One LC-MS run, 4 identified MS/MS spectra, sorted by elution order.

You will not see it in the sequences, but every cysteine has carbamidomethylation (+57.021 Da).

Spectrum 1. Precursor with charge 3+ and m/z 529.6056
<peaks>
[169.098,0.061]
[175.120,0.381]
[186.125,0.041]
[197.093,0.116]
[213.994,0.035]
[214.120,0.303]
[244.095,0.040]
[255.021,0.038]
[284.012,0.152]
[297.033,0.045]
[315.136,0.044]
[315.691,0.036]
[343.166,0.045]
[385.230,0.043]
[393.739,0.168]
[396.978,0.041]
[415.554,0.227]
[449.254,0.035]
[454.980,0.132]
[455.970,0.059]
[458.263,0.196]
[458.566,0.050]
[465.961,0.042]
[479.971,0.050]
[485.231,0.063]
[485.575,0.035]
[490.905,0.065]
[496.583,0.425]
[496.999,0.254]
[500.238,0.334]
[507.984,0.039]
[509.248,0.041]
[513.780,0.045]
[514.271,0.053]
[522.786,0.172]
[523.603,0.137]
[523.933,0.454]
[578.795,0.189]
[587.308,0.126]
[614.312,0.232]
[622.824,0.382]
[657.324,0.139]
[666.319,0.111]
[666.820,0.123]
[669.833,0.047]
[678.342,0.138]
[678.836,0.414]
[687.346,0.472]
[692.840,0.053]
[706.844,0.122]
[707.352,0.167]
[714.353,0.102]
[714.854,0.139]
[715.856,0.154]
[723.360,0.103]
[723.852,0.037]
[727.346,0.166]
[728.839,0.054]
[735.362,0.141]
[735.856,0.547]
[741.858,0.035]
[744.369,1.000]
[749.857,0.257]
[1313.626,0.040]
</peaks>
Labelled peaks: 175.120 is y1 +R; 315.691 is y5(2+); 393.739 is y6(2+) +R; 458.263 is y7(2+) +E; 522.786 is y8(2+) +E; 587.308 is y9(2+) +E; 622.824 is y10(2+) +A; 415.554 is y10(3+); 687.346 is y11(2+) +E; 458.566 is y11(3+); 744.369 is y12(2+) +N; 496.583 is y12(3+); 214.120 is b2 +VN; 343.166 is b3 +E; 706.844 is b12(2+); 385.230 is y6-NH3(2+); 449.254 is y7-H2O(2+); 513.780 is y8-H2O(2+); 514.271 is y8-NH3(2+); 578.795 is y9-NH3(2+); 614.312 is y10-NH3(2+); 678.342 is y11-H2O(2+); 678.836 is y11-NH3(2+); 735.362 is y12-H2O(2+); 735.856 is y12-NH3(2+); 197.093 is b2-NH3; 186.125 is a2; 523.603 is p-H2O(3+); 523.933 is p-NH3(3+); 244.095 is internal NE; 707.352 is b12(2+) iso1
Peptide call: VNEAEEERLRGER - 0.99

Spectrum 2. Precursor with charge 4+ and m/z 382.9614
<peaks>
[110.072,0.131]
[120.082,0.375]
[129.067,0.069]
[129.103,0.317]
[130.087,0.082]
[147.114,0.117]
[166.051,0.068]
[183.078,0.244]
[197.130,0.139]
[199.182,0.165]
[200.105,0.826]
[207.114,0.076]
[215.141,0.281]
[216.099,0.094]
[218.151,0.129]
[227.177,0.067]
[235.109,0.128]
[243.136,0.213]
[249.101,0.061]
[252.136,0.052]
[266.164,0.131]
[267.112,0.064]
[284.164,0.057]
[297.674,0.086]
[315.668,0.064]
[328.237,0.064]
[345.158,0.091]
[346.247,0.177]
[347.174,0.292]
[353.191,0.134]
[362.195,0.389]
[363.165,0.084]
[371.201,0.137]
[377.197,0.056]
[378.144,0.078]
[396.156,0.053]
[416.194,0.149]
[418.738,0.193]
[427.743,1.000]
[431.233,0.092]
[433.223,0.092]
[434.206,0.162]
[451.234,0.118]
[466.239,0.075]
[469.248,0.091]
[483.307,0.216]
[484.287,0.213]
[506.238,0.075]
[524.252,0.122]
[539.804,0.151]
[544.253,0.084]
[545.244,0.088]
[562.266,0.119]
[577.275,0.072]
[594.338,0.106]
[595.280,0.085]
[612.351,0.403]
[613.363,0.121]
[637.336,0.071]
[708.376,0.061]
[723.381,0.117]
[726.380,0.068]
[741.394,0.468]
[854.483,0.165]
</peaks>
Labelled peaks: 147.114 is y1 +K; 218.151 is y2 +A; 346.247 is y3 +K; 483.307 is y4 +H; 612.351 is y5 +E; 741.394 is y6 +E; 371.201 is y6(2+); 854.483 is y7 +L; 427.743 is y7(2+); 484.287 is y8(2+) +I; 200.105 is b2 +AQ; 347.174 is b3 +F; 434.206 is b4 +S; 562.266 is b5 +Q; 129.103 is y1-H2O; 130.087 is y1-NH3; 328.237 is y3-H2O; 594.338 is y5-H2O; 297.674 is y5-H2O(2+); 723.381 is y6-H2O; 362.195 is y6-H2O(2+); 418.738 is y7-H2O(2+); 539.804 is y9-NH3(2+); 183.078 is b2-NH3; 416.194 is b4-H2O; 544.253 is b5-H2O; 545.244 is b5-NH3; 199.182 is internal IL-CO; 207.114 is internal FS-CO; 215.141 is internal LE-CO; 216.099 is internal SQ; 227.177 is internal IL; 235.109 is internal FS; 243.136 is internal LE; 249.101 is internal EH-H2O; 266.164 is internal HK; 267.112 is internal EH; 378.144 is internal EEH-H2O; 396.156 is internal EEH; 524.252 is internal EEHK; 110.072 is immonium H; 120.082 is immonium F
Peptide call: AQFSQILEEHKAK - 0.99

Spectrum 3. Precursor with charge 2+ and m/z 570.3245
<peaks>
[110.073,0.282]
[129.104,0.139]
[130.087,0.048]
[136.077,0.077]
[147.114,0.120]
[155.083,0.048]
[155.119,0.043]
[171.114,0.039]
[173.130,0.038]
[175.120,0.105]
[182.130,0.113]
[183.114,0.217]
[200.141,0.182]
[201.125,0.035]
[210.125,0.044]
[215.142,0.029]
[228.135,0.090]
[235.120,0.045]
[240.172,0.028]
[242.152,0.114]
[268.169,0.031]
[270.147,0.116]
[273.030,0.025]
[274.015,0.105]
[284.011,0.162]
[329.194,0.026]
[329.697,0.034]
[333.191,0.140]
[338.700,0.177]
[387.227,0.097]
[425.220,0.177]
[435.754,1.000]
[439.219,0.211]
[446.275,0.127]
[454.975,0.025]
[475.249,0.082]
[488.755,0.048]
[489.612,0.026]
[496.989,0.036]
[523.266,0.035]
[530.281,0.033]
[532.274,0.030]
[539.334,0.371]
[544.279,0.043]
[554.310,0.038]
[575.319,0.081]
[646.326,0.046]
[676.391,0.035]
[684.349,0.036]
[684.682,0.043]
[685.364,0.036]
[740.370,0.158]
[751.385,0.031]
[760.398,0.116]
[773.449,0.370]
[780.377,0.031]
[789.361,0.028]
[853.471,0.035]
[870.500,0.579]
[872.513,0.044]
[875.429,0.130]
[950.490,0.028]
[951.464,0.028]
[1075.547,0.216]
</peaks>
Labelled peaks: 175.120 is y1 +R; 329.194 is y3 +GP; 539.334 is y5 +PL; 676.391 is y6 +H; 338.700 is y6(2+); 773.449 is y7 +P; 387.227 is y7(2+); 870.500 is y8 +P; 435.754 is y8(2+); 270.147 is b3 +[Acetyl]-GGL; 853.471 is y8-NH3; 242.152 is a3; 155.083 is internal GP; 171.114 is internal GL; 235.120 is internal PH; 268.169 is internal GLP; 110.073 is immonium H
Peptide call: [Acetyl]-GGLPPHPLGPR - 0.99

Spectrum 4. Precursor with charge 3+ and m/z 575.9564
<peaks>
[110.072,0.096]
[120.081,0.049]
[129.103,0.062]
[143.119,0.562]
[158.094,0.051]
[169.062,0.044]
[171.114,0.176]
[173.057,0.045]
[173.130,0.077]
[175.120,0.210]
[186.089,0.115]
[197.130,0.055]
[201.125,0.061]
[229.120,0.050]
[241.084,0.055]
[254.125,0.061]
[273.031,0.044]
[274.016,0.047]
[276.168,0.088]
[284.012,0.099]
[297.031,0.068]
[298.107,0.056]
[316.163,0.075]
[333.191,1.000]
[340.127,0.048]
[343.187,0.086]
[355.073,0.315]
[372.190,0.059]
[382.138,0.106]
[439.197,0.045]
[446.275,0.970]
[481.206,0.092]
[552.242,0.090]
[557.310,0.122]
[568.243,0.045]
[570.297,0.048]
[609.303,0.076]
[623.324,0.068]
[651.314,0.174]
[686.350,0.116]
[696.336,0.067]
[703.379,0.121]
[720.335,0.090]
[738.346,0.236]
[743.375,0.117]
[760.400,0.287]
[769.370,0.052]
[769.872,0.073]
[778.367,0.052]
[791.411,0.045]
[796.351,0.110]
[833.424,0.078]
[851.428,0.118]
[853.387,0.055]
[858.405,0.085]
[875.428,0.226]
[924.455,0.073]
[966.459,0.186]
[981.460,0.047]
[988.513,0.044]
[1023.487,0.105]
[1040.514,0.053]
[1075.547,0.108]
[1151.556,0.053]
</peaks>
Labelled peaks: 175.120 is y1 +R; 276.168 is y2 +T; 333.191 is y3 +G; 446.275 is y4 +L; 703.379 is y6 +QE; 760.400 is y7 +G; 875.428 is y8 +D; 988.513 is y9 +L; 1075.547 is y10 +S; 552.242 is b5; 651.314 is b6 +V; 738.346 is b7 +S; 851.428 is b8 +L; 966.459 is b9 +D; 1023.487 is b10 +G; 158.094 is y1-NH3; 316.163 is y3-NH3; 557.310 is y5-H2O; 686.350 is y6-NH3; 343.187 is y6-H2O(2+); 743.375 is y7-NH3; 372.190 is y7-NH3(2+); 858.405 is y8-NH3; 720.335 is b7-H2O; 833.424 is b8-H2O; 143.119 is internal LG-CO; 171.114 is internal LG; 173.057 is internal DG; 173.130 is internal LS-CO; 186.089 is internal GQ; 201.125 is internal LS; 229.120 is internal LD; 340.127 is internal SDH; 439.197 is internal SDHV; 110.072 is immonium H
Peptide call: [Acetyl]-GLSDHVSLDGQELGTR - 0.99

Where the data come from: The sample was sourced from Homo sapiens. The digestion used trypsin. The technique used to fragment the peptides was HCD.